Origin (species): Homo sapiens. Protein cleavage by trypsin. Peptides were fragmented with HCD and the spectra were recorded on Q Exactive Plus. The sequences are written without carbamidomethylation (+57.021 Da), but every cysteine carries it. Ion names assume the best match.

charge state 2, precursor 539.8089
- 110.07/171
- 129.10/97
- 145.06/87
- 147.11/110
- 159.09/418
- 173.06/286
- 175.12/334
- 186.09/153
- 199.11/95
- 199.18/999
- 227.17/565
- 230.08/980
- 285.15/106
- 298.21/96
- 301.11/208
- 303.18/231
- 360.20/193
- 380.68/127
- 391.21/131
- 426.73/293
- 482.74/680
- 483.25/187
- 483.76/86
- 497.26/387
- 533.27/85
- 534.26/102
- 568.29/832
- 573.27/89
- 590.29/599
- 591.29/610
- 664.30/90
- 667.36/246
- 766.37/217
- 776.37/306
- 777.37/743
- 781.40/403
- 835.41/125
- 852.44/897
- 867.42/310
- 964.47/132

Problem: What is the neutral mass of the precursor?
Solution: Evaluating 2 × (m/z − 1.00728) gives 1077.603 Da.

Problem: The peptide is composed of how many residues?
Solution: Residue count: 10.

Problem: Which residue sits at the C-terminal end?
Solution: That is arginine (R).

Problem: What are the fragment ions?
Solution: 175.12: y1+ +R, 360.20: y3+ +AN, 497.26: y4+ +H, 568.29: y5+ +A, 667.36: y6+ +V, 781.40: y7+ +N, 391.21: y7++, 852.44: y8+ +A, 426.73: y8++, 227.17: b2+ +LL, 298.21: b3+ +A, 835.41: y8-NH3+, 199.18: a2+, 186.09: int. AN, 285.15: int. ANV, 110.07: immonium H

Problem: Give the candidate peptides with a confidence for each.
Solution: LLANVAHANR
Estimated confidence: confident
Not ruled out: none in contention

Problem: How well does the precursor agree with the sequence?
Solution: Calculated m/z: 539.8094; error: -1.0 ppm.

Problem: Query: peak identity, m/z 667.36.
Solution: The annotation at m/z 667.36 is y6+, which stands for the last 6 residues (VAHANR), charge 1+.

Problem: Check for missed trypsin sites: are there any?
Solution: The peptide contains none.